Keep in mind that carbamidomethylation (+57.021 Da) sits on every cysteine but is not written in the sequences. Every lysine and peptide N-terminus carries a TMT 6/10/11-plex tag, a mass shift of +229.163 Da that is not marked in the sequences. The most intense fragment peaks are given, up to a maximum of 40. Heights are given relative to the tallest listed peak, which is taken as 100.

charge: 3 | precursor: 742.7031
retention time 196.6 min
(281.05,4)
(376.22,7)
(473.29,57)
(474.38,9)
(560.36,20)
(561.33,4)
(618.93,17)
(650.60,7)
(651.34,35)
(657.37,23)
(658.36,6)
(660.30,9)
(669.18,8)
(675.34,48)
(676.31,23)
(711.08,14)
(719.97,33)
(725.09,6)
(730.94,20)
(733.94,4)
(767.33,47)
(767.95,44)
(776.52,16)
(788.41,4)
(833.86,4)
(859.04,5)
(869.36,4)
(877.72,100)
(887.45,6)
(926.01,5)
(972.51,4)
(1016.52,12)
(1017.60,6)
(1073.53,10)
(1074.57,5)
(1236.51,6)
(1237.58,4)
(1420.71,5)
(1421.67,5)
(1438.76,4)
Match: FYEAFEGYDSIDSPK
Match confidence: firm
Could also be: none
Molecular formula: C98[13C]8H150N18[15N]2O32 | Calculated monoisotopic mass: 2225.0934 Da | Precursor error: -2.7 ppm | Share of listed intensity explained: 78% | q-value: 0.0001 | Neutral mass: 2225.087 Da | Specificity: one end was not made by the enzyme | Residues whose order the peaks leave open: F1-E3, A4-F5, D9-S10
Peak identities: 376.22 -> y1, 473.29 -> y2, 474.38 -> y2 isotope, 560.36 -> y3, 561.33 -> y3 isotope, 618.93 -> b8^2, 651.34 -> b3-H2O, 657.37 -> y4-H2O, 669.18 -> b3, 675.34 -> y4, 711.08 -> b10-H2O^2, 719.97 -> b10^2, 767.33 -> b11-H2O^2, 776.52 -> b11^2, 788.41 -> y5, 833.86 -> b12^2, 869.36 -> b5-H2O, 877.72 -> b13^2, 887.45 -> b5, 972.51 -> y7-H2O, 1016.52 -> b6, 1017.60 -> b6 isotope, 1073.53 -> b7, 1074.57 -> b7 isotope, 1236.51 -> b8, 1237.58 -> b8 isotope, 1438.76 -> b10

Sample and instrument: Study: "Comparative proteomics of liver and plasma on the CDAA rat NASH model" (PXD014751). The origin of the sample is Rattus norvegicus. Experimental condition: strain: Han Wistar (RjHan:WI); time: 12 weeks on diet; diet: CDAA and CSAA animals mixed in one TMT plex. Peptides were generated by digestion with trypsin. Precursors were fragmented using CID; instrument: Orbitrap Fusion Lumos. Expect fragment mass errors of up to 0.5 m/z.